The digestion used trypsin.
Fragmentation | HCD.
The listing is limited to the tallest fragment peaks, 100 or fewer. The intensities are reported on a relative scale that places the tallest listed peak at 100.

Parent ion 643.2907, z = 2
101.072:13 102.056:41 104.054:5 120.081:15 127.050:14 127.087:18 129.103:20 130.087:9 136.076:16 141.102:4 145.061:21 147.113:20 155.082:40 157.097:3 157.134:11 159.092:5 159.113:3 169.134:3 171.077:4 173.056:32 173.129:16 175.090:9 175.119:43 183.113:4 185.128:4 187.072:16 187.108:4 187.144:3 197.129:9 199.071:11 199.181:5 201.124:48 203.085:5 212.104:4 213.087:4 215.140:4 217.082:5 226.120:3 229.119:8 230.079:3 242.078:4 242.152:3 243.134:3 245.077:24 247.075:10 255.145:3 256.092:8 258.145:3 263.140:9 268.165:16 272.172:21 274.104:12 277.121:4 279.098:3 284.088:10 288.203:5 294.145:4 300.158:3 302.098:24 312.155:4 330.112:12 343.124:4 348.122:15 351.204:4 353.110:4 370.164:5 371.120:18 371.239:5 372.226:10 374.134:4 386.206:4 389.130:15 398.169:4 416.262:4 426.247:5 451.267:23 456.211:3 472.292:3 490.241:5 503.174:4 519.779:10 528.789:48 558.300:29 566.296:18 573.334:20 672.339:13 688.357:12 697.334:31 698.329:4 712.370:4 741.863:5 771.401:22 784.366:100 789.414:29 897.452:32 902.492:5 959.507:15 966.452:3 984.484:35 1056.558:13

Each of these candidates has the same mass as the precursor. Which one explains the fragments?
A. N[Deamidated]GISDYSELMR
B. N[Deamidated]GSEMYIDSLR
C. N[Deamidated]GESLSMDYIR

Answer: C
How many b and y ions does each candidate match? 2 for A, 5 for B and 11 for C.

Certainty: 0.99
Ion assignments: 102.056 is imm. E, 104.054 is imm. M, 136.076 is imm. Y, 145.061 is a2+, 173.056 is b2+, 175.119 is y1+, 274.104 is a3+, 284.088 is b3-H2O+, 288.203 is y2+, 302.098 is b3+, 371.120 is b4-H2O+, 389.130 is b4+, 451.267 is y3+, 566.296 is y4+, 697.334 is y5+, 784.366 is y6+, 897.452 is y7+, 984.484 is y8+